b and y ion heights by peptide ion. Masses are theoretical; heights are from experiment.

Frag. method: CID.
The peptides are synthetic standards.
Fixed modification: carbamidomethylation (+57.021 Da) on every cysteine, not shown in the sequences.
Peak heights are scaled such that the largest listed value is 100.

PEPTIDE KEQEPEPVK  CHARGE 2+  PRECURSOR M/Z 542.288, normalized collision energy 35
955.473; 100.0 = y8 / 569.329; 81.4 = y5 / 741.341; 81.4 = b6 / 937.463; 65.1 = b8 / 343.234; 62.8 = y3 / 515.246; 53.5 = b4 / 826.430; 37.2 = y7 / 698.372; 16.3 = y6 /
419.701; 14.0 = b7^2+ / 258.145; 9.3 = b2 / 469.235; 9.3 = b8^2+ / 472.277; 7.0 = y4 / 478.240; 7.0 = y8^2+ / 246.181; 4.7 = y2 / 386.203; 4.7 = b3 / 413.719; 4.7 = y7^2+ /
612.299; 4.7 = b5 / 285.168; 2.3 = y5^2+

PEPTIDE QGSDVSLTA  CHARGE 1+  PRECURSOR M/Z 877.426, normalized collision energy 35
788.378; 100.0 = b8 / 687.331; 36.0 = b7 / 487.215; 11.0 = b5 / 574.247; 10.0 = b6 / 388.146; 4.0 = b4 / 692.346; 4.0 = y7 / 391.219; 3.0 = y4 / 749.368; 2.0 = y8 /
490.287; 1.0 = y5 / 605.314; 1.0 = y6

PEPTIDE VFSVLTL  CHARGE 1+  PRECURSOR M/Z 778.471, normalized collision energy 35
647.376; 100.0 = b6 / 546.329; 86.0 = b5 / 433.245; 24.0 = b4 / 532.334; 18.0 = y5 / 679.403; 16.0 = y6 / 334.176; 12.0 = b3 / 445.302; 8.0 = y4 / 247.144; 6.0 = b2 /
346.234; 6.0 = y3

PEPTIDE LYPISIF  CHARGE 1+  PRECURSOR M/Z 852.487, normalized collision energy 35
576.339; 100.0 = y5 / 687.408; 84.0 = b6 / 574.324; 8.0 = b5 / 487.292; 7.0 = b4 / 374.207; 4.0 = b3 / 366.202; 1.0 = y3

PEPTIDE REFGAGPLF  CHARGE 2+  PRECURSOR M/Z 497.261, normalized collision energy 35
828.436; 100.0 = b8 / 414.722; 61.0 = b8^2+ / 358.180; 44.0 = b7^2+ / 561.278; 43.0 = b5 / 433.245; 40.0 = y4 / 166.086; 33.0 = y1 / 618.299; 33.0 = b6 / 376.223; 18.0 = y3 /
286.151; 5.0 = b2 / 708.372; 5.0 = y7 / 490.241; 4.0 = b4 / 279.170; 3.0 = y2 / 715.352; 3.0 = b7 / 504.282; 1.0 = y5

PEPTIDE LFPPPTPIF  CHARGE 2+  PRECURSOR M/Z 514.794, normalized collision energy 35
376.223; 100.0 = y3 / 863.503; 92.2 = b8 / 768.429; 66.7 = y7 / 653.366; 53.3 = b6 / 166.086; 48.9 = y1 / 261.160; 46.7 = b2 / 477.271; 38.9 = y4 / 574.324; 32.2 = y5 /
455.265; 30.0 = b4 / 671.376; 26.7 = y6 / 750.419; 25.6 = b7 / 552.318; 23.3 = b5 / 358.213; 15.6 = b3 / 279.170; 4.4 = y2

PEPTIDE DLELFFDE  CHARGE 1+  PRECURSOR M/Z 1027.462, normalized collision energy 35
765.382; 100.0 = b6 / 618.313; 67.0 = b5 / 880.409; 55.0 = b7 / 557.224; 21.0 = y4 / 670.308; 20.0 = y5 / 471.245; 17.0 = b4 / 799.351; 9.0 = y6 / 358.161; 7.0 = b3 /
410.156; 6.0 = y3

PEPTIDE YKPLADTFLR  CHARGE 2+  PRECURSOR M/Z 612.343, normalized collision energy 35
932.520; 100.0 = y8 / 292.166; 19.0 = b2 / 466.764; 14.0 = y8^2+ / 722.383; 4.0 = y6 / 536.319; 3.0 = y4 / 530.811; 2.0 = y9^2+ / 651.346; 2.0 = y5 / 688.366; 2.0 = b6 /
835.467; 1.0 = y7

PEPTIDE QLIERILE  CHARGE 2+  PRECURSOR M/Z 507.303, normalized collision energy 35
484.277; 100.0 = b4 / 433.777; 73.9 = b7^2+ / 261.145; 49.3 = y2 / 772.456; 47.8 = y6 / 659.372; 44.9 = y5 / 530.330; 31.9 = y4 / 355.234; 27.5 = b3 / 386.732; 27.5 = y6^2+ /
148.060; 23.2 = y1 / 242.150; 20.3 = b2 / 753.462; 17.4 = b6 / 866.546; 17.4 = b7 / 377.235; 13.0 = b6^2+ / 374.229; 10.1 = y3 / 885.540; 10.1 = y7 / 443.274; 2.9 = y7^2+ /
640.378; 2.9 = b5

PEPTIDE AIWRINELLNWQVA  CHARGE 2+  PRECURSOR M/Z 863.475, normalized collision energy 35
818.952; 100.0 = b13^2+ / 1109.647; 31.0 = b9 / 769.417; 29.0 = b12^2+ / 705.388; 15.0 = b11^2+ / 996.562; 13.0 = b8 / 1223.690; 13.0 = b10 / 883.478; 10.0 = b7 / 1409.769; 10.0 = b11 /
754.436; 9.0 = b6 / 617.304; 7.0 = y5 / 730.388; 5.0 = y6 / 640.393; 4.0 = b5 / 771.415; 4.0 = y12^2+ / 843.472; 4.0 = y7 / 503.261; 3.0 = y4 / 317.182; 2.0 = y3 /
527.309; 2.0 = b4 / 612.348; 2.0 = b10^2+ / 972.515; 2.0 = y8 / 1086.558; 1.0 = y9 / 1537.827; 1.0 = b12